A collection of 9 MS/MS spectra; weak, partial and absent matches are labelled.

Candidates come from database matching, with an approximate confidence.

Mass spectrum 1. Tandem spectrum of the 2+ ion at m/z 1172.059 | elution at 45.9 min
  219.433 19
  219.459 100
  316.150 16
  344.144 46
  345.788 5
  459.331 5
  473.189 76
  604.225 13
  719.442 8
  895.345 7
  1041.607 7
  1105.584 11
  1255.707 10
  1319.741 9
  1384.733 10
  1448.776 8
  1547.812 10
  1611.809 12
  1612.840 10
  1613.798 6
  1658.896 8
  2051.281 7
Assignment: [+27.9949]-SDLEMQYETLQEELM[+15.9949]ALKK
Estimated confidence: 85%
PTMs: formylation on the N-terminus and oxidation on M15
Monoisotopic mass: 2342.1022 Da
Protein: Keratin, type I cytoskeletal 9 (KRT9, P35527)
Residues the ladder does not order: S1-L3, T9-L10, Q11-E13, L14-M15, A16-K19
Peak labels: 316.150 = a3, 344.144 = b3, 459.331 = y4, 473.189 = b4, 604.225 = b5, 719.442 = y6, 895.345 = b7, 1105.584 = y9, 1319.741 = y11, 1448.776 = y12, 1611.809 = y13

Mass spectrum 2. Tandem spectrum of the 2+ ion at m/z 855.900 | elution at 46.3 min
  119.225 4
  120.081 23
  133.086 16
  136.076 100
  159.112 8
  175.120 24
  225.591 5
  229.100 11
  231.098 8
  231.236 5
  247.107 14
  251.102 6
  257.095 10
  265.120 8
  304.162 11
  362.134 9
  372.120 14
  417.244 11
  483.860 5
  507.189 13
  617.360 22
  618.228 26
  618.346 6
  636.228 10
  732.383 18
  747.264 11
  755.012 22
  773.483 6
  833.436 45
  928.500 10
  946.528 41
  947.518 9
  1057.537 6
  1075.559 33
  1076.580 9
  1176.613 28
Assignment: C[+39.9949]LDYTELTDTVIER
Estimated confidence: 75%
Peak labels: 136.076 = imm Y, 175.120 = y1, 229.100 = a2, 231.098 = internal TE, 247.107 = internal YT-H2O, 257.095 = b2, 265.120 = internal YT, 304.162 = y2, 372.120 = b3, 417.244 = y3, 617.360 = y5, 618.228 = b5-H2O, 636.228 = b5, 732.383 = y6, 747.264 = b6-H2O, 833.436 = y7, 928.500 = y8-H2O, 946.528 = y8, 1057.537 = y9-H2O, 1075.559 = y9, 1176.613 = y10

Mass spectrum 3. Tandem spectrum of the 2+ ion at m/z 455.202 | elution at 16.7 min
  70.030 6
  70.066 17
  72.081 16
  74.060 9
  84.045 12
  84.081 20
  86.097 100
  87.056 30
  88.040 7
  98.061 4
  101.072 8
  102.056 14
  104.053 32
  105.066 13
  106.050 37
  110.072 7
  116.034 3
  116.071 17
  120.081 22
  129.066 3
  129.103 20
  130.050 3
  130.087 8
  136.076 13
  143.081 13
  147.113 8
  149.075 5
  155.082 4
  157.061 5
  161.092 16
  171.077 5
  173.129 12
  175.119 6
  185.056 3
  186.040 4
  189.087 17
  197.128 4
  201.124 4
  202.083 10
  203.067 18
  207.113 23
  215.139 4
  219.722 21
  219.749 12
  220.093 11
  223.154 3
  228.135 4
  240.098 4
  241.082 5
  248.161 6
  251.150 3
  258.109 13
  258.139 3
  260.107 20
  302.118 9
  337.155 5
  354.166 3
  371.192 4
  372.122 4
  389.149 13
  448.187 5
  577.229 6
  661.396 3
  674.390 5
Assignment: STMQELNS
Estimated confidence: 99%
PTMs: none
Monoisotopic mass: 908.3909 Da
Protein: Keratin, type I cytoskeletal 9 (KRT9, P35527)
Residues the ladder does not order: S1-T2, M3-Q4
Peak labels: 74.060 = imm T, 84.045 = imm E-H2O, 86.097 = imm L/I, 87.056 = imm N, 88.040 = y1-H2O, 101.072 = imm Q, 102.056 = imm E, 104.053 = imm M, 106.050 = y1, 161.092 = a2, 171.077 = b2-H2O, 189.087 = b2, 202.083 = y2-H2O, 203.067 = y2-NH3, 220.093 = y2, 302.118 = b3-H2O, 371.192 = internal QEL, 389.149 = internal MQE, 448.187 = b4, 577.229 = b5

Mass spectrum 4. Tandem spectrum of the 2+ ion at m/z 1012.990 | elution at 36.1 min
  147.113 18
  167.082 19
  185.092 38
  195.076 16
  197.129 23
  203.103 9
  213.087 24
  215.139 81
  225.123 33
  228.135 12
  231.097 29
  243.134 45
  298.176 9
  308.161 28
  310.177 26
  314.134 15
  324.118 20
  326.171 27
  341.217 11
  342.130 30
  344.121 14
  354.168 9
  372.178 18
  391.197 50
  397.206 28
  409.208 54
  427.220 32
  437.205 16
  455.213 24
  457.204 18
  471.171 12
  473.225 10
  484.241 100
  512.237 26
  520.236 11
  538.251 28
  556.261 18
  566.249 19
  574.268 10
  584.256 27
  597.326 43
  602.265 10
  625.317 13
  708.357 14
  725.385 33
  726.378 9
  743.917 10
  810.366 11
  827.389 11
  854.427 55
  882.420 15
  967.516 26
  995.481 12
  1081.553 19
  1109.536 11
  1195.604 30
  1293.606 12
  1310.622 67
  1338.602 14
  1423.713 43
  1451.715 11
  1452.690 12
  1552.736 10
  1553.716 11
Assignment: ELT[+27.9949]TEIDNNIEQISSYK
Estimated confidence: 85%
PTMs: formylation on T3
Monoisotopic mass: 2023.9586 Da
Protein: Keratin, type I cytoskeletal 10 (KRT10, P13645)
Residues the ladder does not order: E1-L2
Peak labels: 147.113 = y1, 203.103 = internal T[+27.9949]T-CO, 213.087 = internal T[+27.9949]T-H2O, 215.139 = a2, 225.123 = b2-H2O, 228.135 = internal NI, 231.097 = internal T[+27.9949]T, 243.134 = b2, 310.177 = y2, 344.121 = internal DNN, 354.168 = b3-H2O, 372.178 = b3, 397.206 = y3, 455.213 = b4-H2O, 457.204 = internal IDNN, 473.225 = b4, 484.241 = y4, 584.256 = b5-H2O, 597.326 = y5, 602.265 = b5, 708.357 = y6-NH3, 725.385 = y6, 854.427 = y7, 967.516 = y8, 1081.553 = y9, 1195.604 = y10, 1293.606 = y11-NH3, 1310.622 = y11, 1423.713 = y12, 1552.736 = y13

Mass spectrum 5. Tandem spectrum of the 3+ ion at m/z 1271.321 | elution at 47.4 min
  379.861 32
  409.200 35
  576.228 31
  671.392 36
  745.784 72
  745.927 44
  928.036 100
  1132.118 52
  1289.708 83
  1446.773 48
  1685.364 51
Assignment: GVGLDFSEN[+0.9840]PTDPFAPPVDGPVLFPTPAFSSRPILR via the M+1 peak
Estimated confidence: 60%
Peak labels: 671.392 = y12²⁺, 928.036 = y17²⁺, 1132.118 = y21²⁺, 1289.708 = y24²⁺, 1685.364 = y31²⁺

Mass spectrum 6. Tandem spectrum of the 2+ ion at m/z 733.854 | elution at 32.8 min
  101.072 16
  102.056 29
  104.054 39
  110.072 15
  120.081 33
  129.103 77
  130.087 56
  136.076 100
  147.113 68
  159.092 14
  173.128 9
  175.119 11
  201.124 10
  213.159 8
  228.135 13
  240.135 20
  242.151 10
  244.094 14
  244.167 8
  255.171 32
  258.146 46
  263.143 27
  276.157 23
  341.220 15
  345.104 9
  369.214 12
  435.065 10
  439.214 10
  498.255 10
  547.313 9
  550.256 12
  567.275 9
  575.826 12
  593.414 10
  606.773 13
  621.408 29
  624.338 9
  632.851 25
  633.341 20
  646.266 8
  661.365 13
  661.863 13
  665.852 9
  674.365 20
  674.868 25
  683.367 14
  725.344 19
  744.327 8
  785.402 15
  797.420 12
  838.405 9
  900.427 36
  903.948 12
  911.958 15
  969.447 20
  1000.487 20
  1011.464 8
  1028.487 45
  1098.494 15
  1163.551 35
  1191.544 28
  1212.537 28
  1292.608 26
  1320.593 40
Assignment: [+27.9949]-ILNEMRDQYEK
Estimated confidence: 90%
PTMs: formylation on the N-terminus
Monoisotopic mass: 1465.6871 Da
Residues the ladder does not order: I1-L2
Peak labels: 101.072 = imm Q, 102.056 = imm E, 104.054 = imm M, 129.103 = y1-H2O, 130.087 = y1-NH3, 136.076 = imm Y, 147.113 = y1, 228.135 = internal LN, 244.094 = internal NE, 255.171 = b2, 258.146 = y2-H2O, 276.157 = y2, 341.220 = a3, 369.214 = b3, 439.214 = y3, 498.255 = b4, 550.256 = y4-NH3, 567.275 = y4, 606.773 = y9²⁺, 725.344 = parent-NH3²⁺, 785.402 = b6, 838.405 = y6, 900.427 = b7, 969.447 = y7, 1000.487 = a8, 1011.464 = b8-NH3, 1028.487 = b8, 1098.494 = y8, 1163.551 = a9, 1191.544 = b9, 1212.537 = y9, 1320.593 = b10

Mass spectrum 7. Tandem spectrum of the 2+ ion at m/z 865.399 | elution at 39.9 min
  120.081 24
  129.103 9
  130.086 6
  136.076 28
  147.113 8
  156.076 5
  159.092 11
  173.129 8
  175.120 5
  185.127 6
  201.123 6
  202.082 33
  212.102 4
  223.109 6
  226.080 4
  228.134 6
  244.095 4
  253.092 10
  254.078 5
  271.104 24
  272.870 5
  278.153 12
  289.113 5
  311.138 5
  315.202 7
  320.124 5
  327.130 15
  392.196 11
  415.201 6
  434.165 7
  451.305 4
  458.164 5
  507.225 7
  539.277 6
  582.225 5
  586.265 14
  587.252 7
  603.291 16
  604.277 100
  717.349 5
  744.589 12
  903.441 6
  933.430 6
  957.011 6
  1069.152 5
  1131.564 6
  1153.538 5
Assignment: NSSYFVEWIPN[+0.9840]NMK
Estimated confidence: 85%
Also possible: NSSYFVEWIPNN[+0.9840]MK [15%]
PTMs: deamidation on N11
Monoisotopic mass: 1728.7818 Da
Protein: Tubulin beta chain (P10878)
Residues the ladder does not order: N1-S2, Y4-F5, V6-E7
Peak labels (best match): 120.081 = imm F, 129.103 = y1-H2O, 130.086 = y1-NH3, 136.076 = imm Y, 147.113 = y1, 159.092 = imm W, 202.082 = b2, 271.104 = b3-H2O, 278.153 = y2, 289.113 = b3, 311.138 = internal YF, 327.130 = internal PN[+0.9840]N, 392.196 = y3, 415.201 = internal VEW, 434.165 = b4-H2O, 507.225 = y4, 582.225 = b5-NH3, 587.252 = y5-NH3, 604.277 = y5, 717.349 = y6, 903.441 = y7, 1131.564 = y9

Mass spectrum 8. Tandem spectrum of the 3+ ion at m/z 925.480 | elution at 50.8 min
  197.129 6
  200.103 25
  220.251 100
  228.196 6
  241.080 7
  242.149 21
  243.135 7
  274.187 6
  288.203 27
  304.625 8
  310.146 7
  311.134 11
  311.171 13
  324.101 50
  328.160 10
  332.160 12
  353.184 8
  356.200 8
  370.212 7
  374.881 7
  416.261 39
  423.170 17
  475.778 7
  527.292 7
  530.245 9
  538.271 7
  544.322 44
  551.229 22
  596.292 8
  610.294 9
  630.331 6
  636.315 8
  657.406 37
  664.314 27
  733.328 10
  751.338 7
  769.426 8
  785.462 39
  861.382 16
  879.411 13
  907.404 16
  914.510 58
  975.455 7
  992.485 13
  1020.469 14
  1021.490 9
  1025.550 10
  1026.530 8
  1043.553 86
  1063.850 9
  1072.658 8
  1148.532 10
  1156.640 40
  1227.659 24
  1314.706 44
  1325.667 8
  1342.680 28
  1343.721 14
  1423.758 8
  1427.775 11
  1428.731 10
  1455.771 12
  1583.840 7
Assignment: YC[+57.0215]VQLSQIQAQIS[+27.9949]ALEEQLQQIR
Estimated confidence: 75%
Peak labels: 200.103 = internal QA, 242.149 = internal QL, 243.135 = internal LE, 288.203 = y2, 324.101 = b2, 328.160 = internal QAQ, 416.261 = y3, 423.170 = b3, 527.292 = y4-NH3, 544.322 = y4, 551.229 = b4, 636.315 = a5, 657.406 = y5, 664.314 = b5, 733.328 = b6-H2O, 751.338 = b6, 785.462 = y6, 861.382 = b7-H2O, 879.411 = b7, 914.510 = y7, 975.455 = b8-NH3, 992.485 = b8, 1025.550 = y8-H2O, 1026.530 = y8-NH3, 1043.553 = y8, 1156.640 = y9, 1227.659 = y10, 1325.667 = y11-NH3, 1342.680 = y11, 1455.771 = y12, 1583.840 = y13

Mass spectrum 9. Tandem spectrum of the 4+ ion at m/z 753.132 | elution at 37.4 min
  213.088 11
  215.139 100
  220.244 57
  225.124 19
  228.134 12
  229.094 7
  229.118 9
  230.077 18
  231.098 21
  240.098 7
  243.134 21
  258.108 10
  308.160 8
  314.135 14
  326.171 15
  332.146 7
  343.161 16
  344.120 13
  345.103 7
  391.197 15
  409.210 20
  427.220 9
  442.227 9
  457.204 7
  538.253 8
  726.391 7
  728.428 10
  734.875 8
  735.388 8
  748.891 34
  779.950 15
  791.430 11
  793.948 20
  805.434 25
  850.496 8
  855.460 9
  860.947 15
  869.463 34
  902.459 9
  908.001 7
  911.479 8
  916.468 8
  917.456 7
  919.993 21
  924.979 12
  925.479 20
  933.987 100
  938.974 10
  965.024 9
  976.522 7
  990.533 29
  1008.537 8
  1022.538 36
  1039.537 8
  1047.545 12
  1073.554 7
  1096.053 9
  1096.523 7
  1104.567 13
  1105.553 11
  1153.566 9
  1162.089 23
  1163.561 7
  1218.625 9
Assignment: ELTTEIDNNIEQISS[+27.9949]YKSEITELRR
Estimated confidence: 10%
Also possible: ELTTEIDNNIEQIS[+27.9949]SYKSEITELRR [10%]; ELTTEIDNNIEQISSYKS[+27.9949]EITELRR [10%]; ELTTEIDNNIEQISSYKSEIT[+27.9949]ELRR [10%]
Peak labels (best match): 213.088 = internal TE-H2O, 215.139 = a2, 225.124 = b2-H2O, 228.134 = internal NI, 229.094 = internal NN, 229.118 = internal ID, 230.077 = internal DN, 231.098 = internal TE, 240.098 = internal EQ-H2O, 243.134 = b2, 258.108 = internal EQ, 314.135 = internal TTE-H2O, 326.171 = b3-H2O, 332.146 = internal TTE, 343.161 = internal IDN, 344.120 = internal DNN, 427.220 = b4-H2O, 457.204 = internal IDNN, 748.891 = y12²⁺, 805.434 = y13²⁺, 860.947 = y14-NH3²⁺, 869.463 = y14²⁺, 924.979 = y15-H2O²⁺, 925.479 = y15-NH3²⁺, 933.987 = y15²⁺, 990.533 = y16²⁺, 1047.545 = y17²⁺, 1096.053 = y18-NH3²⁺, 1104.567 = y18²⁺, 1153.566 = y19-NH3²⁺, 1162.089 = y19²⁺, 1218.625 = y20²⁺

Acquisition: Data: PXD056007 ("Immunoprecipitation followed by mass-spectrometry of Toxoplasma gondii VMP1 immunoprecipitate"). Organism of origin: Toxoplasma gondii RH. Sample details: strain: RH TIR1; material: tachyzoites grown in human foreskin fibroblasts; genotype: parental (RHTIR1); treatment: no auxin (IAA); time: 48 h post-infection; extract: anti-HA immunoprecipitate. Protease used: trypsin. Run on Q Exactive HF, fragmented with HCD.